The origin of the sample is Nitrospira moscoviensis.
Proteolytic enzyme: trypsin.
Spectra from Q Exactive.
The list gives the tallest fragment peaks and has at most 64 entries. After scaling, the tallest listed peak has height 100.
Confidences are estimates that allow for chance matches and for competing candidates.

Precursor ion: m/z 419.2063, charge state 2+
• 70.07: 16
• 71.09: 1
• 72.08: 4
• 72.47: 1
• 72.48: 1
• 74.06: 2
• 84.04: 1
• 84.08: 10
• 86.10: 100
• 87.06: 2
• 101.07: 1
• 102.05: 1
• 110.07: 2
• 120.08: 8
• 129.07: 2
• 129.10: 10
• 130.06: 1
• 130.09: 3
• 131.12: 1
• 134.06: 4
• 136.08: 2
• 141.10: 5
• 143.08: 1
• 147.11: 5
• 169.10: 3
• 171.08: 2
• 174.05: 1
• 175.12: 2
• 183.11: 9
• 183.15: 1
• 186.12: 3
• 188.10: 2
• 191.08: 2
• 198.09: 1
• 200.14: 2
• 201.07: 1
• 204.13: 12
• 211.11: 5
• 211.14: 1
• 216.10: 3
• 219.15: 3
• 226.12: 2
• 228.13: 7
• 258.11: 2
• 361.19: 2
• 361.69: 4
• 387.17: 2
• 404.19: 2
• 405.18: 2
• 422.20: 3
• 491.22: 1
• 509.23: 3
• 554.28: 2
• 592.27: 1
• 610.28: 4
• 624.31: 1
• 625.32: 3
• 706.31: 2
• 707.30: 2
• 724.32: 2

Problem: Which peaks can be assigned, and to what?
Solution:
147.11: y1
204.13: y2
422.20: y3
509.23: y4
610.28: y5
724.32: y6
228.13: b2
129.10: y1-H2O
130.09: y1-NH3
186.12: y2-H2O
404.19: y3-H2O
405.18: y3-NH3
491.22: y4-H2O
592.27: y5-H2O
706.31: y6-H2O
707.30: y6-NH3
211.11: b2-NH3
200.14: a2
188.10: int. NT-CO
198.09: int. NT-H2O
216.10: int. NT
74.06: imm. T
84.08: imm. K-NH3
86.10: imm. L/I
87.06: imm. N

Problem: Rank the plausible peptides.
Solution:
  LNTSW[+31.9898]GK, 0.90

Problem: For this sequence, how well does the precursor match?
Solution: Since the calculated m/z is 419.2087, the error works out to -5.7 ppm.

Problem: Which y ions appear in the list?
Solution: y1, y2, y3, y4, y5 and y6.

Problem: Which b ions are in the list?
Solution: b2.